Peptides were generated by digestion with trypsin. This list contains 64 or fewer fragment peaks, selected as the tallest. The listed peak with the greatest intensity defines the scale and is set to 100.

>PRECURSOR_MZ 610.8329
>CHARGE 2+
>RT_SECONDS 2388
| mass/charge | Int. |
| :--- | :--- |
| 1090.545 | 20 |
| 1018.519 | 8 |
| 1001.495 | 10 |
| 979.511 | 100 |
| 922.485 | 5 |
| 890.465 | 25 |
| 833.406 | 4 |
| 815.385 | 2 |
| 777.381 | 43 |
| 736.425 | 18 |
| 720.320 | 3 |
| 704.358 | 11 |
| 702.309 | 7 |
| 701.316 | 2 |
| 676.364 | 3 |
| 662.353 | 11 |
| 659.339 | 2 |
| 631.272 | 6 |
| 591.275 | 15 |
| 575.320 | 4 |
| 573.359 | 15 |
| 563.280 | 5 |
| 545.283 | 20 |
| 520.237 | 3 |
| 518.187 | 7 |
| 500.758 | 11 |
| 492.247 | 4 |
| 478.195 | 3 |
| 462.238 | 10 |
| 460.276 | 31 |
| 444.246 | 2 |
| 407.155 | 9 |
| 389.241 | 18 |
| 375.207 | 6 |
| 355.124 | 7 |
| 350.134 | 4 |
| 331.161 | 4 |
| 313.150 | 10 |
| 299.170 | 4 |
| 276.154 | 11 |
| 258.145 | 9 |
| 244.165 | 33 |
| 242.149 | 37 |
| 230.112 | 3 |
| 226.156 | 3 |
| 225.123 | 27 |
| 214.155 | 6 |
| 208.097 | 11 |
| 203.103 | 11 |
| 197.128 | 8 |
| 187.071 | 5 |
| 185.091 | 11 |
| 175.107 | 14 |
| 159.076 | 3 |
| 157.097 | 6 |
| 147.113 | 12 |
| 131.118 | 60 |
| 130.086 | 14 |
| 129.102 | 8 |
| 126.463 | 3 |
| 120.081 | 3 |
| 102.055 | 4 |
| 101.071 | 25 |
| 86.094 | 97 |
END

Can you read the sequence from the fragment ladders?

The precursor m/z of 610.8329 at charge 2+ translates to a neutral mass of 1219.651 Da.

From a start of water plus a proton (19.018), the y ions read from the C-terminal end:
y1 147.113: +128.095 = K
y2 276.154: +129.041 = E
y3 389.241: +113.087 = L/I
y4 460.276: +71.035 = A
y5 573.359: +113.083 = L/I
y6 736.425: +163.066 = Y
y ion 922.485: +186.060 = a gap that could be W, or A + D, or E + G
y ion 979.511: +57.026 = G
Delta mass, final y ion to intact peptide (MH+): 241.15 = a gap that could be L/I + Q

The b series goes from the N-terminus, and its starting value is a proton (1.007):
b2 242.149: +241.142 = a gap that could be L/I + Q
b3 299.170: +57.021 = G

These steps get as far as [gap 241.142]G[gap 186.060]YLALEK, leaving the gaps open. Read L as L or I.

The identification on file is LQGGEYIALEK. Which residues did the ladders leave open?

The gap of 241.142 is LQ, calculated 241.143.
The gap of 186.060 is GE, calculated 186.064.
Whole peptide: calculated 1219.645 Da, measured 1219.651.

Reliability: secure
Explained peaks:
979.51  y9
86.09  imm. L/I
242.15  b2
460.28  y4
225.12  b2-NH3
101.07  imm. Q
1090.55  y10-NH3
545.28  y10-H2O++
389.24  y3
736.43  y6
573.36  y5
130.09  y1-NH3
147.11  y1
276.15  y2
407.16  GGEY internal
258.15  y2-H2O
129.10  y1-H2O
214.16  a2
631.27  b6-NH3
187.07  GE internal
922.49  y8
299.17  b3
102.06  imm. E
350.13  GEY internal
159.08  GE-CO internal
815.39  b8-NH3